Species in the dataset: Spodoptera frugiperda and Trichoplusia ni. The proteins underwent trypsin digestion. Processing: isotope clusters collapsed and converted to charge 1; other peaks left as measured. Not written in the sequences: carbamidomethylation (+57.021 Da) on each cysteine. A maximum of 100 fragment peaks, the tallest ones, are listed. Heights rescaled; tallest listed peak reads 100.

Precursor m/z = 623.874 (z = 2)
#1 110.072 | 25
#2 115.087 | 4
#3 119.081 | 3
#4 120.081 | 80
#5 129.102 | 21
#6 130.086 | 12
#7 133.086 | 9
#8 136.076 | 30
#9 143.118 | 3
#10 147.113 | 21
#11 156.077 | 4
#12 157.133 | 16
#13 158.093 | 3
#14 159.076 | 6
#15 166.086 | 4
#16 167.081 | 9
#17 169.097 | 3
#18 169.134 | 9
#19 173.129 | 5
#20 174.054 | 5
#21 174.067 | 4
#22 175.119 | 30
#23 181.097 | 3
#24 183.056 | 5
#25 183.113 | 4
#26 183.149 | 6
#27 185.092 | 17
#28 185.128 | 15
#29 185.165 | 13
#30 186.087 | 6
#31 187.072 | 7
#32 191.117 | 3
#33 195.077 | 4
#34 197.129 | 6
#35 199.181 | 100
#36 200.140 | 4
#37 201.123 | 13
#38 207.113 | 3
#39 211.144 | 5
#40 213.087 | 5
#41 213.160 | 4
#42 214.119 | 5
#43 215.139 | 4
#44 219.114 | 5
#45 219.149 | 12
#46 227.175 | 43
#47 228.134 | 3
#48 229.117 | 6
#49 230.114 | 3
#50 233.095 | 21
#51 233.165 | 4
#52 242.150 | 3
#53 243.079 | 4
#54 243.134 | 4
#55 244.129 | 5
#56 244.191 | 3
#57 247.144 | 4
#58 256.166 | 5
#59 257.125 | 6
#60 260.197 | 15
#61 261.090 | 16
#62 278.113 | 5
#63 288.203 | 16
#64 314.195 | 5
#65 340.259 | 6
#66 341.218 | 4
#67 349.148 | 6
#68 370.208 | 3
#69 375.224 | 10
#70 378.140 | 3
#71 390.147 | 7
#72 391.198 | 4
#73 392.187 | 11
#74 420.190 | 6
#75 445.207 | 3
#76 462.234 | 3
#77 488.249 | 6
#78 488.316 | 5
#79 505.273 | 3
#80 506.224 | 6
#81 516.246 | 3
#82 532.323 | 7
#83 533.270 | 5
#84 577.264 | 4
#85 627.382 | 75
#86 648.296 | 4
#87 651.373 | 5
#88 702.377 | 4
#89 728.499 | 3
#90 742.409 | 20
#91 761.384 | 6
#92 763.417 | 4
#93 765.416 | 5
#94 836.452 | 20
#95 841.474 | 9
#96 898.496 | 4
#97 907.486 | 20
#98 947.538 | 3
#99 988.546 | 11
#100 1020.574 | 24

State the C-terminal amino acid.
K = lysine.

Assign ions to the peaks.
129.102 = y1-H2O; 130.086 = y1-NH3; 136.076 = imm Y; 147.113 = y1; 199.181 = a2; 227.175 = b2; 256.166 = int(LAA); 257.125 = int(AAN); 260.197 = y2; 340.259 = b3; 349.148 = int(ANY); 370.208 = int(LAAN); 375.224 = y3; 391.198 = int(NYL); 420.190 = int(AANY); 462.234 = int(ANYL); 506.224 = int(NYLD); 651.373 = y5; 742.409 = b7-NH3; 765.416 = y6; 836.452 = y7; 907.486 = y8; 1020.574 = y9

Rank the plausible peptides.
LILAANYLDIK
Match confidence: 99%
Alternative assignments: none in contention

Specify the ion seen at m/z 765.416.
Ion: y6. m/z: 765.416. Corresponds to the last 6 residues (NYLDIK), charge 1+.

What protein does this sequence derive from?
S-phase kinase-associated protein 1 (LOC118263681, S4WXF0, Spodoptera frugiperda), residues 102 to 112.

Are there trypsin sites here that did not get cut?
None present.